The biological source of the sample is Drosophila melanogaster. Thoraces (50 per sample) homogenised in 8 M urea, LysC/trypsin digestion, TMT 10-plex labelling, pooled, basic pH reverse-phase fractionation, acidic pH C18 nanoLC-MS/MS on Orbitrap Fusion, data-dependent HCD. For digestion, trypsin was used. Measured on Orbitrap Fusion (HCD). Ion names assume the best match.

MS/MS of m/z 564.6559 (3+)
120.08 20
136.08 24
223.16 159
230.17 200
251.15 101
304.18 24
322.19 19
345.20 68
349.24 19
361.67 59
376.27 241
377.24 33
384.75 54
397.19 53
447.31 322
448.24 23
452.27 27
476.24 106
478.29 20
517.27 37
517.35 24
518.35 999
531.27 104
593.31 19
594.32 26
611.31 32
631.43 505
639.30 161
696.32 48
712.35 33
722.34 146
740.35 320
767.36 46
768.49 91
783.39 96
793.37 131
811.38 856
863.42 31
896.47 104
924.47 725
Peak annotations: 376.27 = y1+ | 447.31 = y2+ | 518.35 = y3+ | 631.43 = y4+ | 768.49 = y5+ | 384.75 = y5++ | 345.20 = b1+ | 476.24 = b2+ | 639.30 = b3+ | 740.35 = b4+ | 811.38 = b5+ | 924.47 = b6+ | 531.27 = b7++ | 722.34 = b4-H2O+ | 793.37 = b5-H2O+ | 448.24 = a2+ | 611.31 = a3+ | 712.35 = a4+ | 783.39 = a5+ | 896.47 = a6+ | 223.16 = int(LH-CO) | 251.15 = int(LH) | 322.19 = int(ALH) | 136.08 = imm Y | 230.17 = tag ion
Ranked matches:
- (tmt)-DMYTALHIAAK(tmt) (very high)
Modifications: a TMT 6/10/11-plex tag on the N-terminus and a TMT 6/10/11-plex tag on K11; Chemical formula: C71[13C]8H128N16[15N]2O20S; Calculated mass: 1690.9482 Da; Explained intensity: 92%; Bond coverage: 10 of 10; Observed mass: 1690.946 Da; Order not fixed by the main ion series: none